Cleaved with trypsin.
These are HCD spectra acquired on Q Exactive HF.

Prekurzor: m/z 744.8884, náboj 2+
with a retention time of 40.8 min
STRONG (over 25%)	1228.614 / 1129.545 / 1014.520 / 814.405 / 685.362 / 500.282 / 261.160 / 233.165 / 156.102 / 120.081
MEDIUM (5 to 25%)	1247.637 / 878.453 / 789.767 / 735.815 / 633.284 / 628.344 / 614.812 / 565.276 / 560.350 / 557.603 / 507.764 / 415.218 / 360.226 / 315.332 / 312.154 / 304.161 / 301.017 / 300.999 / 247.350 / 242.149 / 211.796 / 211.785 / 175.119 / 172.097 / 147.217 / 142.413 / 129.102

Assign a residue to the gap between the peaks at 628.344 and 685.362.
Gap of 57.018 observed, consistent with residue mass 57.021 for glycine (G).

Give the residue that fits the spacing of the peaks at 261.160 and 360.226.
The step is 99.066; valine (V) has residue mass 99.068 and matches it.

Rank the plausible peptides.
FIVDK[Lactyl]EGQPVER
Confidence in the match: highly likely

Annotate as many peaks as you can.
mz,ion
1228.614,y10
233.165,a2
1129.545,y9
261.160,b2
500.282,y4
814.405,y7
685.362,y6
120.081,imm F
1014.520,y8
175.119,y1
614.812,y10++
415.218,int VDK[Lactyl]
304.161,y2
507.764,y8++
360.226,b3
628.344,y5
565.276,y9++